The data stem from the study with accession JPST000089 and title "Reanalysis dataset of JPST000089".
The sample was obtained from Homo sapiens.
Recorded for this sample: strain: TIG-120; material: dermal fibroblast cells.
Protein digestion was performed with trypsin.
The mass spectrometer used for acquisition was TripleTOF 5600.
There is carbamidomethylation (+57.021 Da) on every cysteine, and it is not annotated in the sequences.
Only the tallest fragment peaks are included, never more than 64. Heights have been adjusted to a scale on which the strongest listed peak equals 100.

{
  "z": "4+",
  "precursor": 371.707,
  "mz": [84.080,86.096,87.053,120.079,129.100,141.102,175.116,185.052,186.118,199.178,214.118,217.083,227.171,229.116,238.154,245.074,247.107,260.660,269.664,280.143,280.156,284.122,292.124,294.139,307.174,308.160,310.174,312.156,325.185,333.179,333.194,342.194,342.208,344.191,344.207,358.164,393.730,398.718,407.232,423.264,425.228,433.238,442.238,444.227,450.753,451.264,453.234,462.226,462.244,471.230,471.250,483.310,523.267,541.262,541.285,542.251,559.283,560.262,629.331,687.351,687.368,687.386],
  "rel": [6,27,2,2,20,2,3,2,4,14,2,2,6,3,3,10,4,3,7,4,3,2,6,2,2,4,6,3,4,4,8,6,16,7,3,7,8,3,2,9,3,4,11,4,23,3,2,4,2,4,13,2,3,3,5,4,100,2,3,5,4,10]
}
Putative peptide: IIDELNVKPEGTR [99%]
Formula: C64H110N18O22
Monoisotopic mass: 1482.8042 Da
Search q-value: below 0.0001
Species: Homo sapiens
Precursor neutral mass: 1482.799 Da
Stretches of unproven order: G11-T12
Annotation:
- 175.116: y1
- 333.194: y3
- 462.226: y4
- 559.283: y5
- 280.143: y5^2+
- 687.386: y6
- 344.191: y6^2+
- 393.730: y7^2+
- 450.753: y8^2+
- 629.331: y11^2+
- 342.208: b3
- 471.250: b4
- 444.227: y4-18
- 541.285: y5-18
- 542.251: y5-17
- 442.238: y8-17^2+
- 453.234: b4-18
- 199.178: a2
- 214.118: int. NV
- 358.164: int. IDE
- 86.096: Imm-L/I